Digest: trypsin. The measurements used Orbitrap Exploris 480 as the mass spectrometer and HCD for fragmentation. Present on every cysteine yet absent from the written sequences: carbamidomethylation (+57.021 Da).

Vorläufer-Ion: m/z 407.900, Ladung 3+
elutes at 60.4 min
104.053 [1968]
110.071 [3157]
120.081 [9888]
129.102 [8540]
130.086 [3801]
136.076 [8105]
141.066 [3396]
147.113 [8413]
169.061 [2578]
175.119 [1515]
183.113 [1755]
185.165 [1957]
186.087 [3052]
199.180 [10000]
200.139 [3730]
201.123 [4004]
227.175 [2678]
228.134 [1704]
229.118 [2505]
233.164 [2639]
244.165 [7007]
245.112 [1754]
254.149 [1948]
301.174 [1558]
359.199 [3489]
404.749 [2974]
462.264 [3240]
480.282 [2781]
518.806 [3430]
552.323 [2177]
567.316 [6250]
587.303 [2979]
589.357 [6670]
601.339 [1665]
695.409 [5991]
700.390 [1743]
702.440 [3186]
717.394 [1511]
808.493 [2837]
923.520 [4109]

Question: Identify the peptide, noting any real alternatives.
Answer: ANLDLSKYGIK [confident]

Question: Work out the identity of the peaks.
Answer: 129.102 = y1-H2O; 147.113 = y1; 136.076 = Imm-Y; 567.316 = y10-NH3++; 695.409 = y6; 923.520 = y8; 130.086 = y1-NH3; 518.806 = y9++; 462.264 = y8++; 186.087 = b2; 404.749 = y7++; 808.493 = y7; 480.282 = y4; 169.061 = b2-NH3